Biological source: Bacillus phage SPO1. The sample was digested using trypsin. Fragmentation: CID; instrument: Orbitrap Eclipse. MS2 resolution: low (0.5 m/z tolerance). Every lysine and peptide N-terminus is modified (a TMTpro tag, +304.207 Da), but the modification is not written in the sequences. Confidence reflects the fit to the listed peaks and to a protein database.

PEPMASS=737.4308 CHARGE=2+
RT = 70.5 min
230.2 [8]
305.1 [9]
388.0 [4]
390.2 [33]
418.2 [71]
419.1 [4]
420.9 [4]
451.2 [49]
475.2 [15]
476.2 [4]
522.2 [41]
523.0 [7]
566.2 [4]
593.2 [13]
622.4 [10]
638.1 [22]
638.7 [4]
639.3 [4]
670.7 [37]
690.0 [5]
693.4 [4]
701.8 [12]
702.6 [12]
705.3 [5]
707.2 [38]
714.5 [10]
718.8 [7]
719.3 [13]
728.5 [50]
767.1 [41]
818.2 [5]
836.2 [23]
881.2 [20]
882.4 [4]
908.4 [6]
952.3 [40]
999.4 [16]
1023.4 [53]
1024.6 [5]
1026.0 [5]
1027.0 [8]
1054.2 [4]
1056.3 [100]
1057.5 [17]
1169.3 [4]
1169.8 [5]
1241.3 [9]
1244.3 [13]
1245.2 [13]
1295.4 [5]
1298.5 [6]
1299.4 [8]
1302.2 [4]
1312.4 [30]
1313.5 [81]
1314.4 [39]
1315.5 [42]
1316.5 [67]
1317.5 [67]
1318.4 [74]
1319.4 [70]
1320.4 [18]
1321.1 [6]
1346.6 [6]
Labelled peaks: 390.2 a1, 418.2 b1, 419.1 b1 iso1, 451.2 y1, 475.2 b2, 476.2 b2 iso1, 522.2 y2, 523.0 y2 iso1, 593.2 y3, 638.1 b3, 707.2 y4, 728.5 prec-18(2+), 767.1 b4, 836.2 y5, 881.2 b5, 952.3 b6, 999.4 y6, 1023.4 b7, 1024.6 b7 iso1, 1056.3 y7, 1057.5 y7 iso1
Top hit: IGYENAAK, 0.99
Modifications: only the fixed ones | Elemental formula: C54[13C]14H110N12[15N]4O19 | Precursor mass error: -0.9 ppm | Bonds covered: 7 of 7 | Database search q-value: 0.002 | Observed mass: 1472.847 Da